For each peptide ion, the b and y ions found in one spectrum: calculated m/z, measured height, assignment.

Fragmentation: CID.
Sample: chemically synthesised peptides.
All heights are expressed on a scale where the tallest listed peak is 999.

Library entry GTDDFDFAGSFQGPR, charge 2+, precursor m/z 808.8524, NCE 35
272.172	30	y2
329.193	190	y3
389.130	30	b4
457.252	140	y4
536.199	110	b5
604.320	250	y5
614.791	50	y11^2
651.226	150	b6
672.304	10	y12^2
691.352	260	y6
748.374	999	y7
780.342	120	y14^2
798.294	250	b7
819.411	609	y8
869.331	370	b8
926.353	90	b9
966.479	370	y9
1013.385	80	b10
1081.506	350	y10
1160.453	50	b11
1228.575	80	y11
1288.512	160	b12
1343.601	20	y12
1345.533	30	b13

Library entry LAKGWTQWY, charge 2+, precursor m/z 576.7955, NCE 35
182.081	200	y1
185.128	40	b2
313.223	60	b3
329.190	10	b6^2
368.160	599	y2
370.245	40	b4
393.219	10	b7^2
484.735	20	y7^2
486.259	679	b8^2
496.219	110	y3
520.253	30	y8^2
556.324	569	b5
597.267	210	y4
657.372	180	b6
783.346	20	y5
785.430	999	b7
840.367	110	y6
968.462	220	y7
971.510	529	b8
1039.500	40	y8

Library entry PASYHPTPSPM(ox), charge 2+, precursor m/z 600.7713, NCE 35
256.129	38	b3
263.106	692	y2
278.629	38	b5^2
350.138	38	y3
419.193	38	b4
426.206	19	b8^2
447.191	480	y4
469.722	77	b9^2
473.210	58	y8^2
516.726	173	y9^2
518.248	672	b10^2
548.238	230	y5
552.245	77	y10^2
556.251	999	b5
645.291	577	y6
653.304	115	b6
754.352	423	b7
782.350	77	y7
851.405	38	b8
938.437	653	b9
945.413	77	y8
1032.446	154	y9
1035.489	192	b10
1103.483	38	y10

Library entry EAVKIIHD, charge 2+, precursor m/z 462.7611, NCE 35
201.087	133	b2
249.140	67	y4^2
271.104	333	y2
313.187	67	y5^2
362.721	200	y6^2
384.188	200	y3
396.242	533	b7^2
398.240	999	y7^2
497.272	200	y4
541.334	67	b5
625.367	200	y5
654.419	133	b6
724.435	133	y6
791.477	200	b7
795.472	266	y7

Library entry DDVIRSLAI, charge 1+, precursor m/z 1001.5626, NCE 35
330.130	20	b3
443.214	20	b4
559.356	20	y5
599.315	60	b5
672.440	20	y6
686.347	20	b6
771.509	999	y7
799.431	40	b7
870.468	170	b8
886.536	729	y8

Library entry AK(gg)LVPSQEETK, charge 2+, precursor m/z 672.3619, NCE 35
314.182	80	b2
409.698	10	y7^2
427.266	150	b3
484.264	10	b8^2
506.246	10	y4
526.335	500	b4
636.843	20	y10^2
721.336	20	y6
818.389	999	y7
838.478	10	b7
917.457	270	y8
1030.542	330	y9
1096.563	30	b9

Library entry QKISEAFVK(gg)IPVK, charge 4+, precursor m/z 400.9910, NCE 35
129.084	30	b2^2
147.113	90	y1
172.121	70	y3^2
228.663	30	y4^2
229.142	20	b4^2
233.490	10	y5^3
246.181	40	y2
266.513	10	y6^3
293.663	30	b5^2
315.536	70	y7^3
329.182	80	b6^2
339.215	50	y8^3
343.234	999	y3
349.732	80	y5^2
370.245	50	b3
382.229	629	y9^3
411.240	110	y10^3
420.243	579	b10^3
448.934	10	y11^3
452.250	140	b8^2
452.594	80	b11^3
456.318	330	y4
457.277	110	b4
472.800	100	y7^2
485.617	70	b12^3
491.633	120	y12^3
508.319	150	y8^2
573.319	190	b9^2
586.320	30	b5
616.356	20	y10^2
629.861	30	b10^2
657.357	60	b6
672.898	10	y11^2
698.456	70	y5
797.524	10	y6
804.425	20	b7

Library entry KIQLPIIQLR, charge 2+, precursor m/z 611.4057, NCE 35
242.186	110	b2
288.203	10	y2
370.245	50	b3
416.262	40	y3
426.787	10	y7^2
467.808	20	b8^2
483.329	180	b4
529.346	40	y4
547.358	30	y9^2
642.430	20	y5
693.466	20	b6
739.482	999	y6
806.550	30	b7
852.567	280	y7
934.608	10	b8
980.625	400	y8
1047.693	20	b9
1093.709	190	y9

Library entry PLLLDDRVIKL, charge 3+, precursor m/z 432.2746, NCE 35
132.102	20	y1
211.144	120	b2
260.197	30	y2
314.729	90	y5^2
324.228	60	b3
372.242	999	y6^2
373.281	450	y3
412.237	40	b7^2
437.312	10	b4
461.771	30	b8^2
486.298	180	y8^2
518.313	30	b9^2
542.840	599	y9^2
552.339	450	b5
582.361	30	b10^2
599.382	190	y10^2
667.366	10	b6
858.504	20	y7
922.536	10	b8
1035.620	20	b9

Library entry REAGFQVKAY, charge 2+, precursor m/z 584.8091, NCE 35
182.081	30	y1
253.118	60	y2
286.151	10	b2
345.172	20	b6^2
381.213	120	y3
394.706	20	b7^2
414.210	20	b4
458.754	50	b8^2
480.282	140	y4
494.272	999	b9^2
561.278	80	b5
689.337	220	b6
788.405	669	b7
916.500	170	b8

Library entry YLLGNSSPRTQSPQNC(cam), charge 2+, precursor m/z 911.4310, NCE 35
277.155	20	b2
293.091	70	y2
421.150	50	y3
518.203	849	y4
544.251	10	y9^2
587.767	40	y10^2
605.235	300	y5
631.283	120	y11^2
648.335	90	b6
701.360	20	b13^2
733.293	50	y6
735.367	250	b7
765.389	90	b14^2
773.357	20	y14^2
822.410	460	b15^2
829.899	10	y15^2
832.420	40	b8
834.341	80	y7
988.521	160	b9
990.442	60	y8
1087.495	909	y9
1089.569	150	b10
1174.527	500	y10
1217.627	470	b11
1304.659	999	b12
1529.771	130	b14

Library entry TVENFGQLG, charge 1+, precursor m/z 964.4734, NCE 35
330.166	10	b3
444.209	30	b4
521.272	80	y5
591.277	200	b5
635.315	140	y6
648.299	40	b6
764.357	180	y7
776.357	360	b7
889.441	999	b8

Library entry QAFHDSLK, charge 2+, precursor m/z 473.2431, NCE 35
147.113	70	y1
200.103	90	b2
231.632	10	y4^2
260.197	40	y2
300.161	90	y5^2
343.648	40	b6^2
347.171	390	b3
373.695	130	y6^2
400.190	50	b7^2
409.214	999	y7^2
462.256	90	y4
484.230	40	b4
599.257	270	b5
686.289	60	b6
746.383	380	y6
799.373	150	b7
817.420	70	y7

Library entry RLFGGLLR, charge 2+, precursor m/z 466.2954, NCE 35
175.119	210	y1
270.192	10	b2
288.203	40	y2
401.287	100	y3
417.261	60	b3
458.309	999	y4
515.330	110	y5
531.304	50	b5
644.388	210	b6
662.398	160	y6
757.472	290	b7
775.482	170	y7